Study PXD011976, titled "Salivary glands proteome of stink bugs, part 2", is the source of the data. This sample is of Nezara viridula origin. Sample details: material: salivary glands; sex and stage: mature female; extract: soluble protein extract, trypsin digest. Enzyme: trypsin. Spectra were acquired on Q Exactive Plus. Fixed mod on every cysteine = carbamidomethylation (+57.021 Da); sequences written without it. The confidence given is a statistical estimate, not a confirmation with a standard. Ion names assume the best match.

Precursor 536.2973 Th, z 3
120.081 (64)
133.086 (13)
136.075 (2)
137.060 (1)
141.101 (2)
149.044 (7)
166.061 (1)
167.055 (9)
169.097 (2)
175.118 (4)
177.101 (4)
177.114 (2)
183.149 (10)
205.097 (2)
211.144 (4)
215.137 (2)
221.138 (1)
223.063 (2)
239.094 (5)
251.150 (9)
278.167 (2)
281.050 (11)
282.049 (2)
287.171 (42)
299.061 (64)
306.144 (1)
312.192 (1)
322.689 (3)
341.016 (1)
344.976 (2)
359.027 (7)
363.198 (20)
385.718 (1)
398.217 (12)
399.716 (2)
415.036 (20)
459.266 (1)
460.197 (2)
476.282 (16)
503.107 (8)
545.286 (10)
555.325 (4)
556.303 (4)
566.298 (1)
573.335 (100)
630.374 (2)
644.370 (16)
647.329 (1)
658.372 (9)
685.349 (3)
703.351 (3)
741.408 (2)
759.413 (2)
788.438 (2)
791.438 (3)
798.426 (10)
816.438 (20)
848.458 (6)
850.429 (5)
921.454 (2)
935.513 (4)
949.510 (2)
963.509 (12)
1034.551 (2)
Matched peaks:
175.12,y1 +R
363.20,y3 +TS
476.28,y4 +L
573.34,y5 +P
287.17,y5²⁺
644.37,y6 +A
322.69,y6²⁺
791.44,y7 +F
848.46,y8 +G
949.51,y9 +T
251.15,b2 +LH
398.22,b3 +F
545.29,b4 +F
658.37,b5 +I
759.41,b6 +T
816.44,b7 +G
963.51,b8 +F
1034.55,b9 +A
566.30,b10²⁺ +P
555.33,y5-H2O
556.30,y5-NH3
278.17,y5-H2O²⁺
741.41,b6-H2O
798.43,b7-H2O
399.72,b7-H2O²⁺
630.37,a5
788.44,a7
935.51,a8
141.10,int(AP-CO)
169.10,int(AP)
177.10,int(GF-CO)
183.15,int(PL-CO)
205.10,int(GF)
211.14,int(PL)
215.14,int(IT)
306.14,int(TGF)
312.19,int(PLT)
120.08,immonium F
Peptide call: LHFFITGFAPLTSR
Certainty: 0.99
Mods: none
Calculated monoisotopic mass: 1605.8667 Da
Cleavages seen: 11 of 13
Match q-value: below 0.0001
Observed mass: 1605.870 Da
Residues the ladder does not order: L1-H2, T12-S13